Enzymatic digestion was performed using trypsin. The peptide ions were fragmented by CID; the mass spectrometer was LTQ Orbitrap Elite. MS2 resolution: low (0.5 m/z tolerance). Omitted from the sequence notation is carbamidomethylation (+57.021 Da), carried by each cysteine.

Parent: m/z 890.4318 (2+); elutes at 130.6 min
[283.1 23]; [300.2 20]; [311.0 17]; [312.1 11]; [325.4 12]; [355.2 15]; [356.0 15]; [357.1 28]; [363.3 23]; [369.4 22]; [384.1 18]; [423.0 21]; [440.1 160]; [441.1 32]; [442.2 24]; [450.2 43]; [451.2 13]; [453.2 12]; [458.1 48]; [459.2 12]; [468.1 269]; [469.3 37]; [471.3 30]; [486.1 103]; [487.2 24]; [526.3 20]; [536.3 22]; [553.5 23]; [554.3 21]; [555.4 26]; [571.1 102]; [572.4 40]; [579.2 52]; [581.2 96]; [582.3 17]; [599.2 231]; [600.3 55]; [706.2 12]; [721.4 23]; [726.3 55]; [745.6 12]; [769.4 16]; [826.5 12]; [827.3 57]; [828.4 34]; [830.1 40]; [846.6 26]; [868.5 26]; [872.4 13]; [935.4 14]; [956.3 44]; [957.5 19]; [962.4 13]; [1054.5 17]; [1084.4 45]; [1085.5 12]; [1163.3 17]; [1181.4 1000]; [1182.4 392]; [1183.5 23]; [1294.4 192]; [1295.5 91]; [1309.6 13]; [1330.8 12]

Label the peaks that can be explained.
y3 at 363.3, y4 at 450.2, y5 at 579.2, y6 at 726.3, y7 at 827.3, y8 at 956.3, y9 at 1084.4, y10 at 1181.4, y11 at 1294.4, b3 at 300.2, b4 at 486.1, b5 at 599.2, b4-H2O at 468.1, b5-H2O at 581.2, b8-H2O at 935.4, a4 at 458.1, a5 at 571.1, y4 13C at 451.2, b4-H2O 13C at 469.3, b4 13C at 487.2, b5-H2O 13C at 582.3, b5 13C at 600.3, y7 13C at 828.4, y8 13C at 957.5, y9 13C at 1085.5, y10 13C at 1182.4, y11 13C at 1295.5

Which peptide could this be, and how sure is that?
1. ELGWLPQETFESGMR: almost certain, 99%